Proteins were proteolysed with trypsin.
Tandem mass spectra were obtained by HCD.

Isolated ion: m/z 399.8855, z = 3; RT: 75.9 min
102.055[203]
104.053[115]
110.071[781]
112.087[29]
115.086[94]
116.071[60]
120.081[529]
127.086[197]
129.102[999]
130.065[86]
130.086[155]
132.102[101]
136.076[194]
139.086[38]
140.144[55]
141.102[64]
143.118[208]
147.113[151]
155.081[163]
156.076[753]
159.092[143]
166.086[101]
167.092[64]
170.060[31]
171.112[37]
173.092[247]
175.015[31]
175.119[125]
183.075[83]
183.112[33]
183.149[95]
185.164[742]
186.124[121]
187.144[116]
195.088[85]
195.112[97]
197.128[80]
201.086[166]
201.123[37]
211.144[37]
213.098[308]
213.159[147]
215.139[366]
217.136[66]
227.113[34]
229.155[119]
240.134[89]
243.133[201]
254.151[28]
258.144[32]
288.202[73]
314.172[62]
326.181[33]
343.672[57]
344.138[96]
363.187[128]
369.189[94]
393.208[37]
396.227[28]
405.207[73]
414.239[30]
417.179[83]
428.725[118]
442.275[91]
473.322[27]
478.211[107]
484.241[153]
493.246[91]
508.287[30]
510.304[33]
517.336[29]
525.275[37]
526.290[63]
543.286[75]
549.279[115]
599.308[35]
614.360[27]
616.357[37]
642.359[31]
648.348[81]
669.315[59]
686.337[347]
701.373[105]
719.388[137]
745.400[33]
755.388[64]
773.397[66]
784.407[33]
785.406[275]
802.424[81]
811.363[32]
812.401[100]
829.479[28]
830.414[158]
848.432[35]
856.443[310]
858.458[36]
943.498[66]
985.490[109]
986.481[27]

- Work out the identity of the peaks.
  156.076 (y1 +H) | 213.098 (y2 +G) | 344.138 (y3 +M) | 599.308 (y5 +RV) | 686.337 (y6 +S) | 343.672 (y6++) | 785.406 (y7 +V) | 393.208 (y7++) | 856.443 (y8 +A) | 428.725 (y8++) | 985.490 (y9 +E) | 493.246 (y9++) | 213.159 (b2 +VL) | 195.088 (y2-H2O) | 669.315 (y6-NH3) | 484.241 (y9-H2O++) | 185.164 (a2) | 240.134 (int(AVS-H2O)) | 258.144 (int(AVS)) | 314.172 (int(LEA)) | 442.275 (int(VSRV)) | 102.055 (imm. E) | 104.053 (imm. M) | 110.071 (imm. H) | 112.087 (imm. R-NH3)

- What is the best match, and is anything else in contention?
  {"VLEAVSRVMGH": "near certain, 99%"}

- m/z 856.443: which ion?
  It is y8 at m/z 856.443: the last 8 residues (AVSRVMGH), charge 1+.

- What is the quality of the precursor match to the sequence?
  The expected m/z is 399.8851, making the error +0.9 ppm.

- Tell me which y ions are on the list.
  y1, y2, y3, y5, y6, y7, y8 and y9.

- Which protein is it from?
  Protein CcdB (ccdB, P45709), residues 110 to 120.